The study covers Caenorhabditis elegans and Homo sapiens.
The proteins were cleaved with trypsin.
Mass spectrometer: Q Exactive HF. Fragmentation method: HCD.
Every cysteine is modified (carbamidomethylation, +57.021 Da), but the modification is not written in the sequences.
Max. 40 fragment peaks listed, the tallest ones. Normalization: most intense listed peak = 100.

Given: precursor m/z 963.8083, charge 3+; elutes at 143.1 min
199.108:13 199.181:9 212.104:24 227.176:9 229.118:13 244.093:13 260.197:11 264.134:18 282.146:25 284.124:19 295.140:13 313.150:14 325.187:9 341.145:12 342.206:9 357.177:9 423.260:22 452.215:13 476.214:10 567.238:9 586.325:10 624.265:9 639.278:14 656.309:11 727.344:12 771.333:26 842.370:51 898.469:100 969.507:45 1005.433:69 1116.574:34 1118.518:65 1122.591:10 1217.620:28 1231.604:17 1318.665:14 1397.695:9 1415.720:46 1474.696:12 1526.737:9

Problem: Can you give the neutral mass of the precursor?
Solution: (m/z − 1.00728) × 3 = 2888.403 Da.

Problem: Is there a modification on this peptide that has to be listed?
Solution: No.

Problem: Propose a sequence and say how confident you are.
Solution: DPAGPEGFAYLIDQPTTFAPNTYYLK
How sure: very strong
Other possibilities: none close

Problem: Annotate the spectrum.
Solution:
y2	260.197
y3	423.260
y4	586.325
y7	898.469
y8	969.507
y9	1116.574
y10	1217.620
y11	1318.665
y12	1415.720
b3	284.124
b4	341.145
b6	567.238
b7	624.265
b8	771.333
b9	842.370
b10	1005.433
b11	1118.518
b12	1231.604
b14	1474.696
a4	313.150
int(PT)	199.108
int(LI-CO)	199.181
int(PN)	212.104
int(LI)	227.176
int(ID)	229.118
int(DQ)	244.093
int(LID)	342.206
int(IDQ)	357.177
int(PAGPE)	452.215
int(PNTY)	476.214
int(PNTYY)	639.278

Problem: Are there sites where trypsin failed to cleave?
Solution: None.

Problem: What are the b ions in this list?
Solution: b3, b4, b6, b7, b8, b9, b10, b11, b12 and b14.